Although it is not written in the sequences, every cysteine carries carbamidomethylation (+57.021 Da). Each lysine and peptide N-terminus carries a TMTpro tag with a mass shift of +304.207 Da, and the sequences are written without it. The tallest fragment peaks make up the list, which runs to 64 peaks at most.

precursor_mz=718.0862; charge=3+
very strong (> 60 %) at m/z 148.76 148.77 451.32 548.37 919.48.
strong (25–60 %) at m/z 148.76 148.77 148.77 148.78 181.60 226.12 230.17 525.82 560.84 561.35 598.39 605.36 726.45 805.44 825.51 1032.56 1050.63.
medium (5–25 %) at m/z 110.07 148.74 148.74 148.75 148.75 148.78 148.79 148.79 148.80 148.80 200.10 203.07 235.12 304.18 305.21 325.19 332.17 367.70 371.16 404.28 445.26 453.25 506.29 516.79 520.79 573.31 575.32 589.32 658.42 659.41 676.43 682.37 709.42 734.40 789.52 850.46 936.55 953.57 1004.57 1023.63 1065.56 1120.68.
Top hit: SNVEANLPPHIQPK, secure, 99%
Modifications: only the fixed ones | Chemical formula: C84[13C]14H160N22[15N]4O27 | Precursor error: +3.3 ppm | Explained intensity: 41% | Organism: Mus musculus | Residues the ladder does not order: S1-N2, P9-H10
Ion assignments:
| m/z | ion |
|---|---|
| 110.07 | imm(H) |
| 305.21 | cleaved tag |
| 325.19 | NLP internal |
| 332.17 | PPH internal |
| 445.26 | LPPH internal |
| 451.32 | y1 |
| 506.29 | b2 |
| 548.37 | y2 |
| 560.84 | y7^2 |
| 561.35 | y7^2 M+1 |
| 573.31 | PPHIQ internal |
| 605.36 | b3 |
| 658.42 | y3-18 |
| 659.41 | y3-17 |
| 676.43 | y3 |
| 682.37 | b10^2 |
| 734.40 | b4 |
| 789.52 | y4 |
| 805.44 | b5 |
| 919.48 | b6 |
| 1004.57 | a7 |
| 1023.63 | y6 |
| 1032.56 | b7 |
| 1120.68 | y7 |

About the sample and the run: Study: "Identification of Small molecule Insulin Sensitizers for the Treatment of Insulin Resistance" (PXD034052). Sample from Mus musculus. Experimental condition: multiplex: pooled TMTpro-16plex channels of mixed experimental conditions. Proteins were proteolysed with trypsin. Precursors were fragmented using HCD; instrument: Orbitrap Eclipse.